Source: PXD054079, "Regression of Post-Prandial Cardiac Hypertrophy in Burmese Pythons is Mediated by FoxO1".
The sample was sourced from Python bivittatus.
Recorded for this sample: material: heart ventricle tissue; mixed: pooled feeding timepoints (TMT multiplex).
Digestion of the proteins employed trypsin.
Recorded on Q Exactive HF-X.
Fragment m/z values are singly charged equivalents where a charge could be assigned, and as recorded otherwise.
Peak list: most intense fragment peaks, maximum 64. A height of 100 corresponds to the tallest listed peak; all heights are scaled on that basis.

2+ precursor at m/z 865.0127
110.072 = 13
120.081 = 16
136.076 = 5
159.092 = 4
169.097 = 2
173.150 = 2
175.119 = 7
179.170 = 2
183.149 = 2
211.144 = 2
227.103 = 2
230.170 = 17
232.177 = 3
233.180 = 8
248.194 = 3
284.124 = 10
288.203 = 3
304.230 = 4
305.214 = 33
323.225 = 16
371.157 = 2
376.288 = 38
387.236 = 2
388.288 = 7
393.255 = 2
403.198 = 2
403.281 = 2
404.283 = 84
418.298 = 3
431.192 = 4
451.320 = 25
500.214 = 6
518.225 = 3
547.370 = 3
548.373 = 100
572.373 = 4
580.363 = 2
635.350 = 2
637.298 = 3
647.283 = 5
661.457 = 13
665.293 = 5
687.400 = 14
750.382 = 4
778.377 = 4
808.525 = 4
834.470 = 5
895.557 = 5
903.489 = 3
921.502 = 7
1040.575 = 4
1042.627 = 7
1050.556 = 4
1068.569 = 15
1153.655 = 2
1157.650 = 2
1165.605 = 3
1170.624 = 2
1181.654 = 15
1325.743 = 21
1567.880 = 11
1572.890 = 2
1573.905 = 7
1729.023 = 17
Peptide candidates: {"(tmtpro)-VPADFSFLPK(tmtpro)": "99%"}
Precursor error: +0.1 ppm | Explained intensity: 74% | Organism: Python bivittatus | Measured neutral mass: 1728.011 Da | Order not fixed by the main ion series: P2-A3
Annotation: 451.32 [y1]; 548.37 [y2]; 661.46 [y3]; 808.53 [y4]; 895.56 [y5]; 1042.63 [y6]; 1157.65 [y7]; 1325.74 [y9]; 404.28 [b1]; 572.37 [b3]; 687.40 [b4]; 834.47 [b5]; 921.50 [b6]; 1068.57 [b7]; 1181.65 [b8]; 903.49 [b6-H2O]; 1050.56 [b7-H2O]; 376.29 [a1]; 1040.58 [a7]; 1153.66 [a8]; 1729.02 [parent]; 169.10 [internal PA]; 183.15 [internal LP-CO]; 211.14 [internal LP]; 284.12 [internal PAD]; 431.19 [internal PADF]; 518.23 [internal PADFS]; 665.29 [internal PADFSF]; 120.08 [imm F]; 305.21 [cleaved tag]